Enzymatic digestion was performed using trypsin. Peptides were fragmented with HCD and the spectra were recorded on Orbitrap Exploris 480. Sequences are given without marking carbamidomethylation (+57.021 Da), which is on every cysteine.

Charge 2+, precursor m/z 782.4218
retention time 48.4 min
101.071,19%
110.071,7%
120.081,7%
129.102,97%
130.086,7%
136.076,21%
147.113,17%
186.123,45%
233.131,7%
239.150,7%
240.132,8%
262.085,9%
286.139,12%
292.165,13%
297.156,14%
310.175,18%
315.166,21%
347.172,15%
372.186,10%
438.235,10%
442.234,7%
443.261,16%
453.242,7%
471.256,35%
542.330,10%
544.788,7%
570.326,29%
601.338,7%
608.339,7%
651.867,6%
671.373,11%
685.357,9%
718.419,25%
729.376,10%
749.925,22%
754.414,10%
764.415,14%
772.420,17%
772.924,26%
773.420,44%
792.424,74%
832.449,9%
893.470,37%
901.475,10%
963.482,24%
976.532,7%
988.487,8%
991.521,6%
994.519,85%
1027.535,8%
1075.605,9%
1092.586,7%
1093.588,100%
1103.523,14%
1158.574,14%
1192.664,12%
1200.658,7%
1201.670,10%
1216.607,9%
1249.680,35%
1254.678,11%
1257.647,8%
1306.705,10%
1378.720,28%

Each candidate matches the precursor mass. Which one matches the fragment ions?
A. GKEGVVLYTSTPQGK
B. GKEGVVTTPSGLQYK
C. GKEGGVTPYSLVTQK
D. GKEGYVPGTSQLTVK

B, sequence GKEGVVTTPSGLQYK. Number of matched b and y ions: 11 for A, 19 for B, 7 for C and 7 for D.

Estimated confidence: 0.99
Annotation: 1093.588 = y10; 129.102 = y1-H2O; 994.519 = y9; 792.424 = y7; 186.123 = b2; 773.420 = precursor-H2O^2; 893.470 = y8; 1249.680 = y12; 471.256 = b5; 570.326 = b6; 1378.720 = y13; 136.076 = immonium Y; 315.166 = b3; 101.071 = immonium Q; 310.175 = y2; 147.113 = y1; 772.420 = b8; 443.261 = a5; 297.156 = b3-H2O; 292.165 = y2-H2O; 286.139 = int. EGV; 1192.664 = y11; 671.373 = b7; 1254.678 = b13; 372.186 = b4; 438.235 = y3; 754.414 = b8-H2O; 542.330 = a6; 130.086 = y1-NH3; 608.339 = y5; 453.242 = b5-H2O